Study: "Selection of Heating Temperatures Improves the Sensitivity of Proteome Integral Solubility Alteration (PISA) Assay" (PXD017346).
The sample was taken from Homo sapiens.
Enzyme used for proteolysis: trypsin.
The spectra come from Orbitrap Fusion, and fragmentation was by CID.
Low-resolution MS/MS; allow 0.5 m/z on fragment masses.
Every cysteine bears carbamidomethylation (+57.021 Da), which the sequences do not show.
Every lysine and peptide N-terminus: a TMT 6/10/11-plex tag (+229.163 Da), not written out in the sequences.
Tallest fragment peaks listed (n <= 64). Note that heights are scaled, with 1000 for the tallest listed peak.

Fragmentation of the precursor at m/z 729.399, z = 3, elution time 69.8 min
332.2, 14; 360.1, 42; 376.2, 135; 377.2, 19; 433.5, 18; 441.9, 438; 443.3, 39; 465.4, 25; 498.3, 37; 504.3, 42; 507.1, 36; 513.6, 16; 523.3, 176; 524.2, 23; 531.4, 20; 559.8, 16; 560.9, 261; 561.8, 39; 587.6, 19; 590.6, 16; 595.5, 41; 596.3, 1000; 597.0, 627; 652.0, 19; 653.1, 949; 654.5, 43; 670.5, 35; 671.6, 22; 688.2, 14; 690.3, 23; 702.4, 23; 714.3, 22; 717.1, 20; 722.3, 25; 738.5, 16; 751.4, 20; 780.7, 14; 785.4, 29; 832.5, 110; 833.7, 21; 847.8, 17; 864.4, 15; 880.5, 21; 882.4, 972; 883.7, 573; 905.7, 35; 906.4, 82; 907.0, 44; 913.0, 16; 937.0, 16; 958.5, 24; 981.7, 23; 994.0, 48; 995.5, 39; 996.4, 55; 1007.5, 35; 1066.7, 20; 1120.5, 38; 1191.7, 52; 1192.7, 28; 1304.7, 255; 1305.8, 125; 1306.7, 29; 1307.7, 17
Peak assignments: y(1) (376.2) | y(2) (523.3) | y(3) (670.5) | y(4) (785.4) | y(5) (882.4) | y(5)^2 (441.9) | y(6) (995.5) | y(6)^2 (498.3) | y(7) (1066.7) | b(7) (1007.5) | b(7)^2 (504.3) | b(8) (1120.5) | b(8)^2 (560.9) | b(9)^2 (596.3) | b(10) (1304.7) | b(10)^2 (653.1) | b(13)^2 (832.5) | b(14)^2 (906.4) | y(1) isotope (377.2) | y(2) isotope (524.2) | b(10) isotope (1305.8)
Assignment: TSITDMELALPDFFK
Match confidence: high, 99%
Next best: none in contention
Theoretical neutral mass: 2185.1746 Da | Matched intensity: 68% | Source protein: Cartilage-associated protein (CRTAP, O75718) | Taxon: Homo sapiens | Neutral mass: 2185.175 Da | Order taken from the database: T1-E7